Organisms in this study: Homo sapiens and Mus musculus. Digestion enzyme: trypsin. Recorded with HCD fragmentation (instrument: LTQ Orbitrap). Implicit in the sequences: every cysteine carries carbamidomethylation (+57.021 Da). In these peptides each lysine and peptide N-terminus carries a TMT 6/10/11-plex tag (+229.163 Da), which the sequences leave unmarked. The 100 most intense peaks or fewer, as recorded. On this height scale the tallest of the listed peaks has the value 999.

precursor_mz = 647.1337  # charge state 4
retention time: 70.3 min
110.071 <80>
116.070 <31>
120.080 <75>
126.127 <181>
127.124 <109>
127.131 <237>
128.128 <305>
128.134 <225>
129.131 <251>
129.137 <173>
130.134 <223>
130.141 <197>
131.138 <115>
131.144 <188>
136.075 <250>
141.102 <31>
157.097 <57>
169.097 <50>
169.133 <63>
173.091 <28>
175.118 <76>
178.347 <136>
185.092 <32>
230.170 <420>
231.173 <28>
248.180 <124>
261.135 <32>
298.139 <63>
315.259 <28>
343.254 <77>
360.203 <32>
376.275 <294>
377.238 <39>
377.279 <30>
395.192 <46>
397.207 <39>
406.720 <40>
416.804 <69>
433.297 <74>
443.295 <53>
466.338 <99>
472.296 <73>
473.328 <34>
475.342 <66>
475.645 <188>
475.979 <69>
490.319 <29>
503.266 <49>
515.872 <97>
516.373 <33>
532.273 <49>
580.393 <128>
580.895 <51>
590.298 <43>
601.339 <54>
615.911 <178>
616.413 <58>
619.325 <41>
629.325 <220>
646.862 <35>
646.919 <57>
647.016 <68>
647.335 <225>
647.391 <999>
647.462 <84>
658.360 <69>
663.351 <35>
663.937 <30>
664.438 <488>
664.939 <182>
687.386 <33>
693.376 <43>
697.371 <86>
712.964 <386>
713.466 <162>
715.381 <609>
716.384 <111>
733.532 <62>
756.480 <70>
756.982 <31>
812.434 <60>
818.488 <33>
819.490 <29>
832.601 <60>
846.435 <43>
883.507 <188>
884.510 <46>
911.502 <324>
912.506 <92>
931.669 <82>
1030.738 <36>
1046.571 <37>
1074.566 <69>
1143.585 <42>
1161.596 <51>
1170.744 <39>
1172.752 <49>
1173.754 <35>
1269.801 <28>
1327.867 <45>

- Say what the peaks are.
  y1: 376.275
y2: 733.532
y3: 832.601
y3^2: 416.804
y4: 931.669
y4^2: 466.338
y5: 1030.738
y5^2: 515.872
y6^2: 580.393
y7^2: 615.911
y8: 1327.867
y8^2: 664.438
y8^3: 443.295
y9^2: 712.964
y9^3: 475.645
y10^2: 756.480
b1: 343.254
b2: 472.296
b3: 601.339
b4: 658.360
b5: 715.381
b6: 812.434
b7: 911.502
b8: 1074.566
b9: 1161.596
b5-H2O: 697.371
b9-H2O: 1143.585
a1: 315.259
a5: 687.386
a7: 883.507
a8: 1046.571
int PA-CO: 141.102
int SP-CO: 157.097
int PA: 169.097
int SP: 185.092
int PAE: 298.139
int PPAE: 395.192
int PAEV: 397.207
immonium Y: 136.075
intact tag: 230.170
reporter ion: 126.127
reporter ion: 127.124
reporter ion: 127.131
reporter ion: 128.128
reporter ion: 128.134
reporter ion: 129.131
reporter ion: 129.137
reporter ion: 130.134
reporter ion: 130.141
reporter ion: 131.138
reporter ion: 131.144
intact tag iso1: 231.173
y1 iso1: 377.279
y9^3 iso1: 475.979
y5^2 iso1: 516.373
y6^2 iso1: 580.895
y7^2 iso1: 616.413
y8^2 iso1: 664.939
y9^2 iso1: 713.466
b5 iso1: 716.384
y10^2 iso1: 756.982
a7 iso1: 884.510
b7 iso1: 912.506

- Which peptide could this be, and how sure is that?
  1. LEEGGPVYSPPAEVVVKK | 99%

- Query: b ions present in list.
  b1, b2, b3, b4, b5, b6, b7, b8 and b9.

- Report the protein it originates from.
  Mitochondrial proton/calcium exchanger protein (LETM1, O95202, Homo sapiens), residues 134 to 151.